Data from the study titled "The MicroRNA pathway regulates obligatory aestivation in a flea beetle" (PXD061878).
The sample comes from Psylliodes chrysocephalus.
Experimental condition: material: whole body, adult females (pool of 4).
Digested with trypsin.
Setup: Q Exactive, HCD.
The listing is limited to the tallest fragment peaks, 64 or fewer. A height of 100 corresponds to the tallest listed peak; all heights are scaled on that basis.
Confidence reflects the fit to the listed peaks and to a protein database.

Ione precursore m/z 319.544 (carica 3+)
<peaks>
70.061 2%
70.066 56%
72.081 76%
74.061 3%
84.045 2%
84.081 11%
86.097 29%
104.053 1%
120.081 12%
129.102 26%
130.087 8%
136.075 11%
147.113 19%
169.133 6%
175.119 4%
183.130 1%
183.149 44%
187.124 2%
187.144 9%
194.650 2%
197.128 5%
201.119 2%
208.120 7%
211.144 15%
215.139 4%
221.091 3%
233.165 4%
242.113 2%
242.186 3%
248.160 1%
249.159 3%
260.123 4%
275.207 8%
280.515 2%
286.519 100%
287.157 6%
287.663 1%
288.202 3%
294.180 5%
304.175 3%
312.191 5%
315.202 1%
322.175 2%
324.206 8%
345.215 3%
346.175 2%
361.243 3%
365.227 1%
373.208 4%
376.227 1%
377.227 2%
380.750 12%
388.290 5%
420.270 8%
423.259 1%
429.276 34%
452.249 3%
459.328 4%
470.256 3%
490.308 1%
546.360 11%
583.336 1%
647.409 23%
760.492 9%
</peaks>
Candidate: VPLTSALKK - confident, 99%
Theoretical neutral mass: 955.6066 Da; Intensity explained: 86%; Backbone bonds with an ion: 8 of 8; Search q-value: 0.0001; Protein match: Calcium-transporting ATPase (PSYICH_LOCUS15424, A0A9P0DBF1); Residues whose order the peaks leave open: none
Fragment ions: P immonium 70.066, V immonium 72.081, y1++ 74.061, K-NH3 immonium 84.081, L/I immonium 86.097, y1-H2O 129.102, y1-NH3 130.087, y1 147.113, a2 169.133, int. PL-CO 183.149, int. LT-CO 187.144, y3++ 194.650, b2 197.128, int. PL 211.144, int. LT 215.139, int. TSA-H2O 242.113, int. LK 242.186, int. TSA 260.123, y2 275.207, y8+++ 286.519, int. PLT-H2O 294.180, int. PLT 312.191, y6-H2O++ 315.202, y6++ 324.206, int. LTSA 373.208, y7++ 380.750, y3 388.290, y8-H2O++ 420.270, y8++ 429.276, y4 459.328, y5 546.360, y6 647.409, y7 760.492